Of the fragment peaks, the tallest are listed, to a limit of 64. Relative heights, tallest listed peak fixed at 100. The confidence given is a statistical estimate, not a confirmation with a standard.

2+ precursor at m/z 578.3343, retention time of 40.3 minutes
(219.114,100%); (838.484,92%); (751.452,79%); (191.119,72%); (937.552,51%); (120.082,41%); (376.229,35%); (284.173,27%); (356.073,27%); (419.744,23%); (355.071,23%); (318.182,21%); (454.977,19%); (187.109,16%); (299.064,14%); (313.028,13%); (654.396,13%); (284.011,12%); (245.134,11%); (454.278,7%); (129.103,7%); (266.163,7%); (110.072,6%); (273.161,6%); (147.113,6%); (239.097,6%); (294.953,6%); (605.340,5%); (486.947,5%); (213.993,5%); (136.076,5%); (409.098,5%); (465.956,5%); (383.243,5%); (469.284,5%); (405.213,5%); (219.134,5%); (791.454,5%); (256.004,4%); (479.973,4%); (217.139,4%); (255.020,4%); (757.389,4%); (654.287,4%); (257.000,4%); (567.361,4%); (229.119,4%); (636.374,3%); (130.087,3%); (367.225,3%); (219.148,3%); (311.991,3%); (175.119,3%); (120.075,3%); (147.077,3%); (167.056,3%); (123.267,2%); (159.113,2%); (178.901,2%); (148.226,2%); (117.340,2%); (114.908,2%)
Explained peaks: y1+ at 147.113, y2+ at 284.173, y3+ at 383.243, y4+ at 454.278, y5+ at 567.361, y6+ at 654.396, y7+ at 751.452, y7++ at 376.229, y8+ at 838.484, y8++ at 419.744, y9+ at 937.552, y9++ at 469.284, b2+ at 219.114, b3+ at 318.182, b4+ at 405.213, y1-H2O+ at 129.103, y1-NH3+ at 130.087, y2-H2O+ at 266.163, y7-H2O++ at 367.225, a2+ at 191.119, internal-VS-CO at 159.113, internal-VS at 187.109, internal-PSLAVH at 605.340, imm H at 110.072, imm F at 120.082
Candidates:
1) AFVSPSLAVHK (99%)
Mass error: +8.0 ppm | Intensity explained: 73% | Precursor neutral mass: 1154.654 Da | Order not shown by the fragments: A1-F2

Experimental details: Sample: Homo sapiens. Fragmentation was carried out by HCD.